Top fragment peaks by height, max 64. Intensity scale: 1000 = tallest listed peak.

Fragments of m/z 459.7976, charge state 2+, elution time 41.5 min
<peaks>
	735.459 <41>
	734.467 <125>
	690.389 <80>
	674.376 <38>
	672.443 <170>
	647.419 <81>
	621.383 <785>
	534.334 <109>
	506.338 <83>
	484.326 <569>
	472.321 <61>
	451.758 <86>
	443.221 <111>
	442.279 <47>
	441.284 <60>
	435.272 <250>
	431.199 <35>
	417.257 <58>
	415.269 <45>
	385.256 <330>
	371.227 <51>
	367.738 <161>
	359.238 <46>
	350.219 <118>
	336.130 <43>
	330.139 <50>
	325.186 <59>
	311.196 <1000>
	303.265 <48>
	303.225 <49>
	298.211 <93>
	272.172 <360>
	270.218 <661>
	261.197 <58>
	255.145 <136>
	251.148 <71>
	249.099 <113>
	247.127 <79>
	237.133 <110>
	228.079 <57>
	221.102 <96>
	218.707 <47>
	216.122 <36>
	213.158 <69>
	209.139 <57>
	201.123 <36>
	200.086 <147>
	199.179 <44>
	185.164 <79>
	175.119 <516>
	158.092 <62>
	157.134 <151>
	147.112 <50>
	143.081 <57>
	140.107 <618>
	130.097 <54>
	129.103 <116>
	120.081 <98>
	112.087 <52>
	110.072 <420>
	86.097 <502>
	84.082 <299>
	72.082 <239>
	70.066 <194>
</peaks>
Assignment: K[Propionyl]LHVIPR
Match confidence: strong, 85%
Runners-up: [Propionyl]-KLHVIPR, very weak, 5%
Modifications: propionylation on K1; Formula: C43H75N13O9; Calculated monoisotopic mass: 917.5811 Da; Precursor error: -0.5 ppm; Intensity explained: 69%; Bond coverage: 6 of 6; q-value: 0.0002; Protein: U3 small nucleolar RNA-interacting protein 2 (RRP9, O43818); Location: 180-186; Neutral mass: 917.581 Da; Residues the ladder does not order: none
Identified fragments under the best match:
70.066	immonium P
72.082	immonium V
86.097	immonium L/I
110.072	immonium H
112.087	immonium R-NH3
157.134	a1
158.092	y1-NH3
175.119	y1
185.164	VI-CO internal
209.139	HV-CO internal
213.158	VI internal
237.133	HV internal
251.148	LH internal
255.145	y2-NH3
270.218	a2
272.172	y2
298.211	b2
311.196	y5++
350.219	LHV internal
367.738	y6++
385.256	y3
417.257	b3-H2O
435.272	b3
484.326	y4
621.383	y5
647.419	b5
734.467	y6

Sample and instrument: The sample originates from Homo sapiens. Experimental condition: strain: U2OS; material: cells (histone gel bands from total extract). Digestion: trypsin. Mass spectrometer Q Exactive HF, fragmentation HCD.